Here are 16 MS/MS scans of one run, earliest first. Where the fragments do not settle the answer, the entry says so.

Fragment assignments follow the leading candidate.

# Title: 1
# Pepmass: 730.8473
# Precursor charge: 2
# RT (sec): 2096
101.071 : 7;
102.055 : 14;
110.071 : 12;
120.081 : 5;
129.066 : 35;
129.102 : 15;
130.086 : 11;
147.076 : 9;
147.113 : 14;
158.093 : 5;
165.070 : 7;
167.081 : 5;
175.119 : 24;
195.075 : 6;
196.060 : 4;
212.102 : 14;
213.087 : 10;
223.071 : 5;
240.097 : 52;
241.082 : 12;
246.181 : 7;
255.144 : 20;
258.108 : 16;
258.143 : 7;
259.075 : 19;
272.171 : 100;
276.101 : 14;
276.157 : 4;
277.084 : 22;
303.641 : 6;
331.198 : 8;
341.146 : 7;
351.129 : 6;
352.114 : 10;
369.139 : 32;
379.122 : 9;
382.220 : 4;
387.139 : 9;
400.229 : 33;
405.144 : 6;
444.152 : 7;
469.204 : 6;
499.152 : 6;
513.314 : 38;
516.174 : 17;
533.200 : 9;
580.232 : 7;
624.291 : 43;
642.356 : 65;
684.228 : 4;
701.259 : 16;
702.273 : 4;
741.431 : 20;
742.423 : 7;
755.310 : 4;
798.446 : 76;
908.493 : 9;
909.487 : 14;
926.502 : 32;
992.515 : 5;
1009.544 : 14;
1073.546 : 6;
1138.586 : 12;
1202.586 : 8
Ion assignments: 175.119: y1 | 272.171: y2 | 400.229: y3 | 513.314: y4 | 642.356: y5 | 741.431: y6 | 798.446: y7 | 926.502: y8 | 1073.546: y9 | 1202.586: y10 | 258.108: b2 | 158.093: y1-NH3 | 255.144: y2-NH3 | 382.220: y3-H2O | 908.493: y8-H2O | 1009.544: y9-CH4SO | 1138.586: y10-CH4SO | 240.097: b2-H2O | 241.082: b2-NH3 | 369.139: b3-H2O | 516.174: b4-H2O | 701.259: b6-H2O | 102.055: a1 | 259.075: internal EM(+15.99)-H2O | 276.101: internal M(+15.99)Q | 277.084: internal EM(+15.99) | 405.144: internal QEM(+15.99) | 533.200: internal QEM(+15.99)Q | 101.071: imm Q
Likeliest peptide: EQEM(+15.99)QGVELQPR via the M+1 peak
Est. probability: 99%
Elemental formula: C59H98N18O23S
Share of listed intensity explained: 68%
Precursor neutral mass: 1459.680 Da (M+1 peak)
Residues the ladder does not order: E1-Q2

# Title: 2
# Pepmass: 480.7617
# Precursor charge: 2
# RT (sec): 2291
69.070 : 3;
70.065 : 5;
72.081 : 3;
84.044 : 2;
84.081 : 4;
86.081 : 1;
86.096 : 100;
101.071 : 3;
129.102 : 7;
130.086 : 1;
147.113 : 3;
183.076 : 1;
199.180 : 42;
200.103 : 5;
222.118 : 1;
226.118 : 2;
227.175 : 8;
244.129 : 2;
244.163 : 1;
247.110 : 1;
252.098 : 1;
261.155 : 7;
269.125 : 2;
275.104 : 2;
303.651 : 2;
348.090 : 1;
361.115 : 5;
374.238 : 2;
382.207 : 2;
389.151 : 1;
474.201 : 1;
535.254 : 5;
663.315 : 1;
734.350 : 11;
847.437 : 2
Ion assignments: 147.113: y1 | 261.155: y2 | 374.238: y3 | 663.315: y5 | 734.350: y6 | 847.437: y7 | 227.175: b2 | 129.102: y1-H2O | 130.086: y1-NH3 | 244.129: y2-NH3 | 199.180: a2 | 361.115: internal AQ(+0.98)C(+57.02) | 474.201: internal IAQ(+0.98)C(+57.02) | 84.081: imm K-NH3 | 86.096: imm L/I
Likeliest peptide: IIAQ(+0.98)C(+57.02)LNK
Est. probability: 80%
Alternative assignments: IIAQC(+57.02)LN(+0.98)K [15%]
The doubt is over which residue is modified.
Precursor neutral mass: 959.509 Da

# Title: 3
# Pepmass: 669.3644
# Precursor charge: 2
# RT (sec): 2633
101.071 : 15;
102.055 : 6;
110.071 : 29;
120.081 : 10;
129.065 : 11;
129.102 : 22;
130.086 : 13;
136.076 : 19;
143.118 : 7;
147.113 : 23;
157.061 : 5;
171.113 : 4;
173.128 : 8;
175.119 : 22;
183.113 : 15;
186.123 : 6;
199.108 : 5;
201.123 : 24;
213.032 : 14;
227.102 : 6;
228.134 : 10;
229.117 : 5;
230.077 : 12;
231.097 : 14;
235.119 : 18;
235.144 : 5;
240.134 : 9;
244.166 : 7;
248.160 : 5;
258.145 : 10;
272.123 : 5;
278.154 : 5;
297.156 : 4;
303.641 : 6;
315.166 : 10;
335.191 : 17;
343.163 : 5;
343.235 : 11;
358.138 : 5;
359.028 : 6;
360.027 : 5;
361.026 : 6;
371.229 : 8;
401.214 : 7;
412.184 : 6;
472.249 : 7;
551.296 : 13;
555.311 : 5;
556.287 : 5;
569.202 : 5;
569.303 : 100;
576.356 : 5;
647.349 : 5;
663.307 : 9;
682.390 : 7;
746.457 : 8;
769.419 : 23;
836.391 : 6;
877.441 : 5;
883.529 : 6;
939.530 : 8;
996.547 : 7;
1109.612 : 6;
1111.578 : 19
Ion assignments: 147.113: y1 | 278.154: y2 | 576.356: y4 | 746.457: y6 | 883.529: y7 | 1109.612: y9 | 555.311: y9++ | 229.117: b2 | 663.307: b6 | 129.102: y1-H2O | 130.086: y1-NH3 | 201.123: a2 | 102.055: imm E | 110.071: imm H
Likeliest peptide: DLPEHAVLK(+57.02)MK
Est. probability: 75%
Precursor neutral mass: 1336.714 Da

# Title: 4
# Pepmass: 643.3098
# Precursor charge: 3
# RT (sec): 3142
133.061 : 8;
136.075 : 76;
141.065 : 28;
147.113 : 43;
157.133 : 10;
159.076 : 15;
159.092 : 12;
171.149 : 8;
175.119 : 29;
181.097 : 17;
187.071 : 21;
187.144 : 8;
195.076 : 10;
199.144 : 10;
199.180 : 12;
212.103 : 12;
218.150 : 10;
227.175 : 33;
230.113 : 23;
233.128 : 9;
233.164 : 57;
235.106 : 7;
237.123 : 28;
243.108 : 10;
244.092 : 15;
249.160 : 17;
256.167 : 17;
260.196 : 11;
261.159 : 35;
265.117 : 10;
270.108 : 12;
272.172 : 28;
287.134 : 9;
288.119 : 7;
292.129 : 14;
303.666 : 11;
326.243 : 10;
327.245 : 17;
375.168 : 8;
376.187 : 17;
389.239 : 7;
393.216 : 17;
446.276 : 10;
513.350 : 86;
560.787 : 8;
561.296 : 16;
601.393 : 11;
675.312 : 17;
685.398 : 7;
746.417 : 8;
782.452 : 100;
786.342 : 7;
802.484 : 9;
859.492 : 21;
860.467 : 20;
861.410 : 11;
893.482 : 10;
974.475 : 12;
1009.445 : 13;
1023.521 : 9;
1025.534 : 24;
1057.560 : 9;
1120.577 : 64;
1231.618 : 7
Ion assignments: 147.113: y1 | 260.196: y2 | 446.276: y3 | 746.417: y5 | 860.467: y6 | 1023.521: y7 | 1120.577: y8 | 560.787: y8++ | 187.071: b2 | 288.119: b3 | 1231.618: y9-NH3 | 270.108: b3-H2O | 675.312: b11-H2O++ | 159.076: a2 | 375.168: internal PYN | 136.075: imm Y | 159.092: imm W
Likeliest peptide: ADTQTYQPYNK(+57.02)DWIK
Est. probability: 75%
Precursor neutral mass: 1926.908 Da

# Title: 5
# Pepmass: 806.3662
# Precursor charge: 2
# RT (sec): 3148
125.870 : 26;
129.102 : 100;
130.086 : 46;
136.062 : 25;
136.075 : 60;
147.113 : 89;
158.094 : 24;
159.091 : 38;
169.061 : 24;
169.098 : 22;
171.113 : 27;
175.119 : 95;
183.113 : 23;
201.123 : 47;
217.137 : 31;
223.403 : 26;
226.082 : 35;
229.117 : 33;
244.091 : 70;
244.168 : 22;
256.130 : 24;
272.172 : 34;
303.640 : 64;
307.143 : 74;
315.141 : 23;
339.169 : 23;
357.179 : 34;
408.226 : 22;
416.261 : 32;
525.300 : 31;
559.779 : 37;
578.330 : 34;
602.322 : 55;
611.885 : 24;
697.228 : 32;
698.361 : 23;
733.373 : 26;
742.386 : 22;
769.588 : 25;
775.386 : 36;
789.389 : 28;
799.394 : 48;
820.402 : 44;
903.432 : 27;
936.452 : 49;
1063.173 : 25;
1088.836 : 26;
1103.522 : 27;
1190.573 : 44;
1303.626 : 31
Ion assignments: 175.119: y1 | 416.261: y3 | 602.322: y5 | 733.373: y6 | 820.402: y7 | 244.091: b2 | 357.179: b3 | 158.094: y1-NH3 | 903.432: y8-CH4SO | 1103.522: y10-CH4SO | 1303.626: y12-CH4SO | 226.082: b2-H2O | 339.169: b3-H2O
Likeliest peptide: QDLSEAM(+15.99)SMGELQR via the M+1 peak
Est. probability: 99%
Elemental formula: C63H107N19O26S2
Share of listed intensity explained: 28%
Precursor neutral mass: 1610.718 Da (M+1 peak)
Residues the ladder does not order: Q1-D2, S4-M7, G10-E11, L12-Q13

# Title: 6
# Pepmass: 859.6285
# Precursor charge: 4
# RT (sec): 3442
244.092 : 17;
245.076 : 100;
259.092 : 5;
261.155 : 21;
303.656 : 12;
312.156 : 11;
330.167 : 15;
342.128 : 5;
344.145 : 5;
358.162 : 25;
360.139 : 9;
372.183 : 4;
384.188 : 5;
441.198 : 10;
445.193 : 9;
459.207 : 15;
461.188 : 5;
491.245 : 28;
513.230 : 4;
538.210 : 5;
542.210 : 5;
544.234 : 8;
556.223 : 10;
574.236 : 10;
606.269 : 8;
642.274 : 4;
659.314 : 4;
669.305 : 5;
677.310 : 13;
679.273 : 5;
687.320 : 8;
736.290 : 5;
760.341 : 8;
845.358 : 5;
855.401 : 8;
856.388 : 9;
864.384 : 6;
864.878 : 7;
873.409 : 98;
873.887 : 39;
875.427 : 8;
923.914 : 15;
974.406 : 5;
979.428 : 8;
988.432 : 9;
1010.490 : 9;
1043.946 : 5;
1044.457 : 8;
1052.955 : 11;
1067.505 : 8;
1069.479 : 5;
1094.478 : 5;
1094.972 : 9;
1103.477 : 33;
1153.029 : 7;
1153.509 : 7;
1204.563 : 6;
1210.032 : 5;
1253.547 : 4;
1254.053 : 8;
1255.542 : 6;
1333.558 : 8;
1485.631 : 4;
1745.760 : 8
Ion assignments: 261.155: y2 | 491.245: y4 | 606.269: y5 | 677.310: y6 | 1010.490: y9 | 1204.563: y10 | 760.341: y13++ | 1745.760: y15 | 923.914: y16++ | 988.432: y17++ | 1052.955: y18++ | 1103.477: y19++ | 1210.032: y21++ | 1253.547: y22++ | 245.076: b2 | 358.162: b3 | 459.207: b4 | 574.236: b5 | 687.320: b6 | 372.183: y3-H2O | 864.384: y15-H2O++ | 864.878: y15-NH3++ | 979.428: y17-H2O++ | 1043.946: y18-H2O++ | 1094.478: y19-H2O++ | 1094.972: y19-NH3++ | 441.198: b4-H2O | 556.223: b5-H2O | 669.305: b6-H2O | 330.167: a3 | 244.092: internal DQ | 259.092: internal EE | 342.128: internal TEE-H2O | 344.145: internal DLD | 360.139: internal TEE | 445.193: internal TDLD | 461.188: internal EH(+57.02)H | 542.210: internal PEGEE | 736.290: internal PEGEEH(+57.02) | 1254.053: y22++ M+1
Likeliest peptide: DELTDLDQSNVTEETPEGEEH(+57.02)HPVADTENK
Est. probability: 40%
Alternative assignments: DELTDLDQSNVTEETPEGEEHH(+57.02)PVADTENK [30%]
The doubt is over which residue is modified.
Precursor neutral mass: 3434.485 Da

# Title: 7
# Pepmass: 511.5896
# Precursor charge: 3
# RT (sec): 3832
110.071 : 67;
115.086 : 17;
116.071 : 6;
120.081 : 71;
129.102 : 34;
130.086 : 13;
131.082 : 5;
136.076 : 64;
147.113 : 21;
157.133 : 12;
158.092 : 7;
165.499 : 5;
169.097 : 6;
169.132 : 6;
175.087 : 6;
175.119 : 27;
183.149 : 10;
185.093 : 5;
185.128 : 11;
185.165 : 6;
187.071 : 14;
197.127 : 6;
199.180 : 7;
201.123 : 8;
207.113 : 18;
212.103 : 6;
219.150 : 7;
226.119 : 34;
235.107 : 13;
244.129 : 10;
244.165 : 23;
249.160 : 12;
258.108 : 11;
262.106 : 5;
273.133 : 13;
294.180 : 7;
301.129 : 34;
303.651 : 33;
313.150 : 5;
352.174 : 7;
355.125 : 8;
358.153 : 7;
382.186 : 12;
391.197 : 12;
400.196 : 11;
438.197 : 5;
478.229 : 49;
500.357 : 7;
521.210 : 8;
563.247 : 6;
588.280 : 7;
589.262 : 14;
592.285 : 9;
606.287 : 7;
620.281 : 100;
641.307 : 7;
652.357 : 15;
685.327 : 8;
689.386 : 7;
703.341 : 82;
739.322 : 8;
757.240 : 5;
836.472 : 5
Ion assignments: 147.113: y1 | 244.129: y2 | 391.197: y3 | 478.229: y4 | 606.287: y5 | 703.341: y6 | 352.174: y6++ | 301.129: b2 | 400.196: b3 | 620.281: b5 | 129.102: y1-H2O | 130.086: y1-NH3 | 226.119: y2-H2O | 588.280: y5-H2O | 589.262: y5-NH3 | 685.327: y6-H2O | 382.186: b3-H2O | 273.133: a2 | 592.285: a5 | 207.113: internal SF-CO | 235.107: internal SF | 313.150: internal PQS | 110.071: imm H | 120.081: imm F | 136.076: imm Y
Likeliest peptide: HYVYGPLPQSFD(-18.01)K
Est. probability: 90%
Elemental formula: C74H101N17O19
Precursor error: +0.7 ppm
Share of listed intensity explained: 67%
Precursor neutral mass: 1531.747 Da
Residues the ladder does not order: H1-Y2, Y4-G5, P6-L7

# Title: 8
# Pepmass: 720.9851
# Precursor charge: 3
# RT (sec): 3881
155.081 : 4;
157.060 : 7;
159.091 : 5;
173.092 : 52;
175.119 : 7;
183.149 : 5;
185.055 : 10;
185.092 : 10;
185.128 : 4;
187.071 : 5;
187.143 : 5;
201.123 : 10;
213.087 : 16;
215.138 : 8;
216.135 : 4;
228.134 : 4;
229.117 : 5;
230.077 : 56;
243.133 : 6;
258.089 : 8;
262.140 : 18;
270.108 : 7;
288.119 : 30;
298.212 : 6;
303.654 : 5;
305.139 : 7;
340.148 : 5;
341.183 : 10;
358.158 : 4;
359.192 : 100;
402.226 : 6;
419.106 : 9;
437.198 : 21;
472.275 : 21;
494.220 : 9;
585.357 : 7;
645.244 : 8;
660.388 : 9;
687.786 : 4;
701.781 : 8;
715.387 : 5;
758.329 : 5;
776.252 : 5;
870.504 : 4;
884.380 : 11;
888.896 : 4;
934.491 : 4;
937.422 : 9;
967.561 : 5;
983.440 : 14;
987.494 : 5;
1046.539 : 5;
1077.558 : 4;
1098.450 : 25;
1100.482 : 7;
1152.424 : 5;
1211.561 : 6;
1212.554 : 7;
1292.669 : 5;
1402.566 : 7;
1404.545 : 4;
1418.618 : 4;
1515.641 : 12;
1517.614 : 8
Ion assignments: 262.140: y2 | 359.192: y3 | 472.275: y4 | 585.357: y5 | 888.896: y14++ | 937.422: y15++ | 173.092: b2 | 288.119: b3 | 341.183: y3-H2O | 155.081: b2-H2O | 270.108: b3-H2O
Likeliest peptide: TADPC(+57.02)C(+57.02)YGHTQ(+0.98)FHLLPDK
Est. probability: 75%
Precursor neutral mass: 2159.933 Da

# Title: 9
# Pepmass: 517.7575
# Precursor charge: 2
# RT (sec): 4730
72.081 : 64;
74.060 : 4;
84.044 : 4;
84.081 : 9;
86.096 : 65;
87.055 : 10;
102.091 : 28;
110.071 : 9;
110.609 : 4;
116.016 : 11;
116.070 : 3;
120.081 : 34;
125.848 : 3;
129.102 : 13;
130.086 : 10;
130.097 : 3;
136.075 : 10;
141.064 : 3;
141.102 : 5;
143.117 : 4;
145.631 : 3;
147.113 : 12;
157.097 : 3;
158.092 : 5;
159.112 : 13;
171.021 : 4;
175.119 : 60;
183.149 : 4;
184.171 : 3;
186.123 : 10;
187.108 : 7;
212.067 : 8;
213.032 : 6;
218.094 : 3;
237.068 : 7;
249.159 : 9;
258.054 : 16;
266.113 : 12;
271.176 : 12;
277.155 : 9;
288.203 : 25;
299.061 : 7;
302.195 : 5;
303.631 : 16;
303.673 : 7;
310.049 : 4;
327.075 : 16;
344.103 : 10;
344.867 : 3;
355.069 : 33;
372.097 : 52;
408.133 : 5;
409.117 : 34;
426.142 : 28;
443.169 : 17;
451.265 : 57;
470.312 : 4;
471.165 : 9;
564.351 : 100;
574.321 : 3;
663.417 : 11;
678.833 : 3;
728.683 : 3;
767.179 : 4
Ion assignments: 175.119: y1 | 288.203: y2 | 451.265: y3 | 564.351: y4 | 663.417: y5 | 258.054: b2 | 372.097: b3 | 471.165: b4 | 158.092: y1-NH3 | 271.176: y2-NH3 | 355.069: b3-NH3 | 344.103: a3 | 443.169: a4 | 212.067: internal N(-17.03)N | 249.159: internal LY-CO | 277.155: internal LY | 72.081: imm V | 86.096: imm L/I | 87.055: imm N | 136.075: imm Y
Likeliest peptide: C(+57.02)N(-17.03)NVLYIR
Est. probability: 55%
Alternative assignments: C(+57.02)NN(-17.03)VLYIR [20%]
The doubt is over which residue is modified.
Precursor neutral mass: 1033.500 Da

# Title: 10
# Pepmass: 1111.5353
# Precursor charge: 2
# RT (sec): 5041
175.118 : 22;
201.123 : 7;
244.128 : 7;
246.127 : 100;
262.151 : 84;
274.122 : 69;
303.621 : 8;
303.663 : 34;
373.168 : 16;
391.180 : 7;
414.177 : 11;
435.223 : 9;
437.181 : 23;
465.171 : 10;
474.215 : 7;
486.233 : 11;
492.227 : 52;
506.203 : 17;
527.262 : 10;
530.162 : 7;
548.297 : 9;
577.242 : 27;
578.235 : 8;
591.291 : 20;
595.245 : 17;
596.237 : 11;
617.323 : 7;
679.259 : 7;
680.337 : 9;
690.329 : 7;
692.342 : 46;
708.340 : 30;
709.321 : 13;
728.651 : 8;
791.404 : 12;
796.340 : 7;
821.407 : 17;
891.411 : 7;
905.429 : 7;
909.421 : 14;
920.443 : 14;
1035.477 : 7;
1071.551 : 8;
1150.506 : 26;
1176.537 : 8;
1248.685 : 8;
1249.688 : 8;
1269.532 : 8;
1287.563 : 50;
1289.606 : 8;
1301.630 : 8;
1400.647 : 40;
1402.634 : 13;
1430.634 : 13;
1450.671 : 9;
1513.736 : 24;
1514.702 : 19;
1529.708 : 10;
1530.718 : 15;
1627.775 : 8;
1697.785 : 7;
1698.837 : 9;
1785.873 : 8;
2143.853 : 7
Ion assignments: 175.118: y1 | 692.342: y6 | 791.404: y7 | 1035.477: y9 | 1450.671: y12 | 1430.634: b13 | 1529.708: b14 | 1530.718: b14 M+1
Likeliest peptide: DSLEVAVGVC(+57.02)REDVMGITDR via the M+1 peak
Est. probability: 65%
Precursor neutral mass: 2221.056 Da (M+1 peak)

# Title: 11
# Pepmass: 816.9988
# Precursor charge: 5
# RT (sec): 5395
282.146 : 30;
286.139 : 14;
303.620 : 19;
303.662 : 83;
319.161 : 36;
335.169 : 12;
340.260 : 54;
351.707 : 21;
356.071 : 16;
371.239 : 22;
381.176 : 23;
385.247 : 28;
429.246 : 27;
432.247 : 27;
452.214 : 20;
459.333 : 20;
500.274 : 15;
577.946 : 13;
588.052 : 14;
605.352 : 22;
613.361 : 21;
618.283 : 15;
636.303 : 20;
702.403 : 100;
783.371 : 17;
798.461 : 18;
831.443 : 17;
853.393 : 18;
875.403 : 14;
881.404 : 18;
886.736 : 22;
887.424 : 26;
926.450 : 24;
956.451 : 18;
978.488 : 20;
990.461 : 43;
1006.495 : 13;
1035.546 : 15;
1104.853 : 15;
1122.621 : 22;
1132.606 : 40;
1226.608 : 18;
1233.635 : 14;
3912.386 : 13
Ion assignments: 371.239: y3 | 605.352: y5 | 702.403: y6 | 351.707: y6++ | 831.443: y7 | 978.488: y8 | 1226.608: y10 | 886.736: y24+++ | 340.260: b3 | 1122.621: b11 | 282.146: internal PSP | 286.139: internal TPS | 381.176: internal PPGE | 452.214: internal PPGEA
Likeliest peptide: LLLFPSPPGEAPTTPSSSDEHSPHNGSLFTM(+15.99)EPPHVPR via the M+2 peak
Est. probability: 50%
Alternative assignments: LLLFPSPPGEAPTTPSSSDEHSPHN(+0.98)GSLFTM(+15.99)EPPHVPR via the M+1 peak [10%]
The extra dalton could be deamidation or an isotope peak.
Precursor neutral mass: 4079.958 Da (M+2 peak)

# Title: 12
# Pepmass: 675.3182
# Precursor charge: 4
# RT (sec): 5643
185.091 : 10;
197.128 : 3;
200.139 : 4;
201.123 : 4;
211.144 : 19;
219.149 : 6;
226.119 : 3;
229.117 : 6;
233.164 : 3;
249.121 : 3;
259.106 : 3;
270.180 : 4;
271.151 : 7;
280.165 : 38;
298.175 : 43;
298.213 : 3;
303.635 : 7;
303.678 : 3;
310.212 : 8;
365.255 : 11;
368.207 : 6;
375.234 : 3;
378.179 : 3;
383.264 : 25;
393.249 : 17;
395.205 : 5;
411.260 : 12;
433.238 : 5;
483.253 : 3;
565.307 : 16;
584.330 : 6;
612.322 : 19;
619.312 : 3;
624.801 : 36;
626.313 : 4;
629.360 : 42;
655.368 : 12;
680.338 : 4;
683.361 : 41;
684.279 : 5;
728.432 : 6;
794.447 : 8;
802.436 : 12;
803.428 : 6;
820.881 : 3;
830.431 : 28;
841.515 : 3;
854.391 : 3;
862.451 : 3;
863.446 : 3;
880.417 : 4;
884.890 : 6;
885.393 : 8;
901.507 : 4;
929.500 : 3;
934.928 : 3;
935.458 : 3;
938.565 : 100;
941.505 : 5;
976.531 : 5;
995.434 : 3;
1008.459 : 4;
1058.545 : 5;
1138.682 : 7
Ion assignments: 395.205: y3 | 565.307: y5 | 680.338: y6 | 880.417: y8 | 995.434: y9 | 624.801: y11++ | 884.890: y15++ | 271.151: b3 | 368.207: b4 | 612.322: b6 | 683.361: b7 | 830.431: b8 | 929.500: b9 | 1058.545: b10 | 378.179: y3-NH3 | 584.330: a6 | 655.368: a7 | 802.436: a8 | 901.507: a9 | 885.393: y15++ M+1
Likeliest peptide: RGGPPFAFVEFEDPRDAEDAVYGR via the M+1 peak
Est. probability: 60%
Alternative assignments: RGGPPFAFVEFEDPR(+0.98)DAEDAVYGR [5%]
The extra dalton could be deamidation or an isotope peak.
Precursor neutral mass: 2697.244 Da (M+1 peak)

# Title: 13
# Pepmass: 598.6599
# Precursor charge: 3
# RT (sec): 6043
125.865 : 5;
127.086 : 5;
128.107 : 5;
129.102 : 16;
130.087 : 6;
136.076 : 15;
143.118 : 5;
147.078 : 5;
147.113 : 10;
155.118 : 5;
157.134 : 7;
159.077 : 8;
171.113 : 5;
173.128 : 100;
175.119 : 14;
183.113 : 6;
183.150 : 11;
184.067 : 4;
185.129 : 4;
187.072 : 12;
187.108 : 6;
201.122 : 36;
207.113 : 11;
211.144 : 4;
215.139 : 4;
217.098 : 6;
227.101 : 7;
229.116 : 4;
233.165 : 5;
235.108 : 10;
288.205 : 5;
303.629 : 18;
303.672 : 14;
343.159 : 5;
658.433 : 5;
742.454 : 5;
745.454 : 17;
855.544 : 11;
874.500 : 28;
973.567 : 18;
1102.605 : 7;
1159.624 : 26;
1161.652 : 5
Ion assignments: 175.119: y1 | 288.205: y2 | 658.433: y5 | 745.454: y6 | 874.500: y7 | 973.567: y8 | 1102.605: y9 | 1159.624: y10 | 201.122: b2 | 183.113: b2-H2O | 173.128: a2 | 143.118: internal IG-CO | 159.077: internal SA | 171.113: internal IG | 187.072: internal GE | 207.113: internal FS-CO | 217.098: internal FS-H2O | 229.116: internal EV | 235.108: internal FS
Likeliest peptide: SLFSSIGEVESAK(+58.01)LIR
Est. probability: 70%
Precursor neutral mass: 1792.958 Da

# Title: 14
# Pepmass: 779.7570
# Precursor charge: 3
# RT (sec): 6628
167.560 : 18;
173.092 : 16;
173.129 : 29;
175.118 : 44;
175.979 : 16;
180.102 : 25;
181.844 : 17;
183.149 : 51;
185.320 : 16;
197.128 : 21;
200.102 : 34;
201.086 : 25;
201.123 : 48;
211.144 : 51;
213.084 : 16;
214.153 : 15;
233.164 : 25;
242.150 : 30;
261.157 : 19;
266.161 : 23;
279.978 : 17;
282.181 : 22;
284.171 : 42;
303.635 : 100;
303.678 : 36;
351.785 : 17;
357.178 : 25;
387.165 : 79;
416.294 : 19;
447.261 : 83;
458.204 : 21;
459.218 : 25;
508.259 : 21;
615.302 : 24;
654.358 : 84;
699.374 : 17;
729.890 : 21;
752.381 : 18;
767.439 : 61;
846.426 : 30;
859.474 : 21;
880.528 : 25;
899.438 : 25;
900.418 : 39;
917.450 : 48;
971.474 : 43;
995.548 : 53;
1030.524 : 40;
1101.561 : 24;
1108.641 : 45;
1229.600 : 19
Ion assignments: 284.171: y2 | 654.358: y6 | 767.439: y7 | 880.528: y8 | 995.548: y9 | 1108.641: y10 | 846.426: b8 | 917.450: b9 | 459.218: b9++ | 1030.524: b10 | 1101.561: b11 | 266.161: y2-H2O | 899.438: b9-H2O | 900.418: b9-NH3 | 242.150: internal LGA | 357.178: internal QLD
Likeliest peptide: PSPDHIQAAIAQLDLLGALEHK
Est. probability: 90%
Elemental formula: C104H169N29O32
Precursor error: +0.1 ppm
Share of listed intensity explained: 37%
Precursor neutral mass: 2336.249 Da
Residues the ladder does not order: P1-A8, G17-E20, H21-K22

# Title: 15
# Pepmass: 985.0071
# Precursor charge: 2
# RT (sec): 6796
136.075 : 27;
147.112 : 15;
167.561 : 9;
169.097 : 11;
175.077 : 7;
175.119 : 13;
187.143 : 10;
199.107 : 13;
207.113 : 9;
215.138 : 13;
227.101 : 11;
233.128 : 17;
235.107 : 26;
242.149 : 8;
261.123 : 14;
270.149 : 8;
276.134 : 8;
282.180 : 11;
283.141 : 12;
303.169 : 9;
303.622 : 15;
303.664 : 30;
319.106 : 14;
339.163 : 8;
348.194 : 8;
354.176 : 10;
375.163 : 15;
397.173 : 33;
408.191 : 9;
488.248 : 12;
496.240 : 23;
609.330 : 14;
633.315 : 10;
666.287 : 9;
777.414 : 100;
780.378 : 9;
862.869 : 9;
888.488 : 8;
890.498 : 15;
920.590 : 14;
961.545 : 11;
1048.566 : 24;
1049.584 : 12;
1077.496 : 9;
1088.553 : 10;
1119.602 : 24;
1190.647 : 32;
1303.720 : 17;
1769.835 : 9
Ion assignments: 147.112: y1 | 397.173: y3 | 496.240: y4 | 609.330: y5 | 777.414: y7 | 890.498: y8 | 961.545: y9 | 1048.566: y10 | 1119.602: y11 | 1190.647: y12 | 1303.720: y13 | 235.107: b2 | 348.194: b3 | 666.287: b6 | 207.113: a2 | 169.097: internal PA | 282.180: internal ALP | 319.106: internal C(+57.02)SA | 136.075: imm Y
Likeliest peptide: YAIC(+57.02)SALAASALPALVM(+31.99)SK
Est. probability: 85%
Elemental formula: C86H145N21O27S2
Precursor error: -3.2 ppm
Share of listed intensity explained: 56%
Precursor neutral mass: 1968.000 Da
Residues the ladder does not order: Y1-A2, C4-A6, P13-A14, M17-S18

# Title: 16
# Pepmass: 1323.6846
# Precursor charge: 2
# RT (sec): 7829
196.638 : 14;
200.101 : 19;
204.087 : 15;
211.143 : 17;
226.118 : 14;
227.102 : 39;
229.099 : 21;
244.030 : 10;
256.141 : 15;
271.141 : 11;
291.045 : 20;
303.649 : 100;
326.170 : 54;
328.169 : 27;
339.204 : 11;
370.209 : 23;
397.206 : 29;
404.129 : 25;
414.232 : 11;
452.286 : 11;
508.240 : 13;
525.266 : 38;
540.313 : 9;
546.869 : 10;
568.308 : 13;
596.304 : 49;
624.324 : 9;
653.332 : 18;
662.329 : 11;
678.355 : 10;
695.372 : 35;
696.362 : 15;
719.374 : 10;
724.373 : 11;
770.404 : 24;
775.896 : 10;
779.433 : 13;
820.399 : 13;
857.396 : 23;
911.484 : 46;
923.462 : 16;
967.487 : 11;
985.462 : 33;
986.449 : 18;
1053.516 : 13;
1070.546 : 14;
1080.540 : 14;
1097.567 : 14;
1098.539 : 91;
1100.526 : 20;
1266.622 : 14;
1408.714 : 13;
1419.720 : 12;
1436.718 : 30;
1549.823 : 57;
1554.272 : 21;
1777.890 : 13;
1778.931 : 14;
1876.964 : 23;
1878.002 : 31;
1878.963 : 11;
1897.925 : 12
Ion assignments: 770.404: y8 | 1097.567: y11 | 229.099: b2 | 857.396: b7 | 985.462: b8 | 1098.539: b9 | 1266.622: b11 | 662.329: b12++ | 1436.718: b13 | 1549.823: b14 | 1777.890: b16 | 1876.964: b17 | 1080.540: b9-H2O | 653.332: b12-H2O++ | 1419.720: b13-NH3 | 1070.546: a9 | 226.118: internal PAG | 271.141: internal AQA | 326.170: internal VPE | 328.169: internal PMV | 339.204: internal QLP | 370.209: internal QQL | 397.206: internal PEVA | 452.286: internal PAGIL | 525.266: internal PEVAQ | 596.304: internal PEVAQA
Likeliest peptide: MPYLSHQQLPAGILPMVPEVAQAVG
Est. probability: 90%
Elemental formula: C120H192N30O33S2
Precursor error: -6.2 ppm
Share of listed intensity explained: 50%
Precursor neutral mass: 2645.355 Da
Residues the ladder does not order: M1-P2, Y3-Q7, P10-A11, P15-M16, P18-G25

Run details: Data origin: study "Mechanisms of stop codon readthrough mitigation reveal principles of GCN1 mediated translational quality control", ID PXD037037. Organisms in this study: Caenorhabditis elegans and Homo sapiens. The study examines how metazoan cells clear proteins made by stop codon readthrough into the 3′UTR, involving the BAG6 chaperone complex and the ribosome collision sensor GCN1. Proteomics covers affinity pull-downs (GFP-Trap interactome and mRNA pull-down of a YFP reporter) from C. elegans and samples from human HEK293 cells. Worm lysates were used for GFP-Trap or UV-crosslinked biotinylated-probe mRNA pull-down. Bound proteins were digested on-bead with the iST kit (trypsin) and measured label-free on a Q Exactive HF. The proteins underwent trypsin digestion. Spectra from Q Exactive HF, fragmentation method HCD.